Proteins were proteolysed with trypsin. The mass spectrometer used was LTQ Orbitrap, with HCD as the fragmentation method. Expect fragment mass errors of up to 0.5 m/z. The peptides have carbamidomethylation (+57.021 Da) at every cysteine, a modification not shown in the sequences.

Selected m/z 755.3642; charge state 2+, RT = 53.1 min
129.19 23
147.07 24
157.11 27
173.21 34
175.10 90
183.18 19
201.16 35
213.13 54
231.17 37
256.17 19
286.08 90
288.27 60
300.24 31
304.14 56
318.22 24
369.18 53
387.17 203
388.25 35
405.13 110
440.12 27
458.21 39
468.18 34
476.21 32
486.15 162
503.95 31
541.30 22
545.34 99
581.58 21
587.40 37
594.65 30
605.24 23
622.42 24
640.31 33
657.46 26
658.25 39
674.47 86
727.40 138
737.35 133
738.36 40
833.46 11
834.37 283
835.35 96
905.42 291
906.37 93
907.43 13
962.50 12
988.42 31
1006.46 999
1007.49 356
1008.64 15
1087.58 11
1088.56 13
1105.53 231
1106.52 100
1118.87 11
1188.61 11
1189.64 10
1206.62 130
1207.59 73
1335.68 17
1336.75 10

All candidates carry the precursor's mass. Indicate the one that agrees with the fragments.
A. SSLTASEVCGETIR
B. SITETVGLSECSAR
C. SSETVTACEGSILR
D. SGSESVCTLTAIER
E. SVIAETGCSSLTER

Answer: C, SSETVTACEGSILR. Count of matched b and y ions: 4 for A, 6 for B, 14 for C, 5 for D and 10 for E.

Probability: 99%
Fragment ions:
  288.27 y2
  545.34 y5
  674.47 y6
  834.37 y7
  905.42 y8
  1006.46 y9
  503.95 y9++
  1105.53 y10
  1206.62 y11
  304.14 b3
  405.13 b4
  605.24 b6
  657.46 y6-NH3
  988.42 y9-H2O
  1087.58 y10-H2O
  1088.56 y10-NH3
  1188.61 y11-H2O
  286.08 b3-H2O
  387.17 b4-H2O
  486.15 b5-H2O
  587.40 b6-H2O
  658.25 b7-H2O
  147.07 a2
  476.21 a5
  175.10 b2 or y1
  388.25 b4-H2O M+1
  835.35 y7 M+1
  906.37 y8 M+1
  1007.49 y9 M+1
  1106.52 y10 M+1
  1207.59 y11 M+1